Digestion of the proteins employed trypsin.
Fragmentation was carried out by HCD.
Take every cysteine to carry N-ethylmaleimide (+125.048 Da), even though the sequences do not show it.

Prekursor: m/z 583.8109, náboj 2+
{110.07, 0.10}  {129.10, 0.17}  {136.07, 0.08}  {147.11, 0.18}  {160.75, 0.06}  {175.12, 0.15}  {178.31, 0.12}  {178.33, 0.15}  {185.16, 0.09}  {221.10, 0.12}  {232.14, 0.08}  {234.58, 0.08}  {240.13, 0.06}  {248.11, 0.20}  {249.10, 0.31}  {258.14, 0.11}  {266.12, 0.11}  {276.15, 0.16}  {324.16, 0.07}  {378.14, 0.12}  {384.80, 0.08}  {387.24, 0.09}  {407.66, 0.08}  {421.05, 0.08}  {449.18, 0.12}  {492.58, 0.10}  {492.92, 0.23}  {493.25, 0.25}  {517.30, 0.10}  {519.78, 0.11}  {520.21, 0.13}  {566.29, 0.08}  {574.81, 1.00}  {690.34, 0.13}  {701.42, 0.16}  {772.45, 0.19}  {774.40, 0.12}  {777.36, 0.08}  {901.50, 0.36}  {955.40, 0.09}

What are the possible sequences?
QHEAAIAAVEK - very high, 99%

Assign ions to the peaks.
- 110.07: imm H
- 129.10: y1-H2O
- 147.11: y1
- 248.11: b2-H2O
- 249.10: b2-NH3
- 258.14: y2-H2O
- 266.12: b2
- 276.15: y2
- 378.14: b3-NH3
- 449.18: b4-NH3
- 517.30: y5
- 519.78: y10^2
- 520.21: b5-NH3
- 574.81: prec-H2O^2
- 701.42: y7
- 772.45: y8
- 774.40: b8-H2O
- 901.50: y9

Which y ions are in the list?
y1, y2, y5, y7, y8, y9 and y10.

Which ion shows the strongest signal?
m/z 574.81 is identified as prec-H2O^2, representing the whole peptide after loss of water.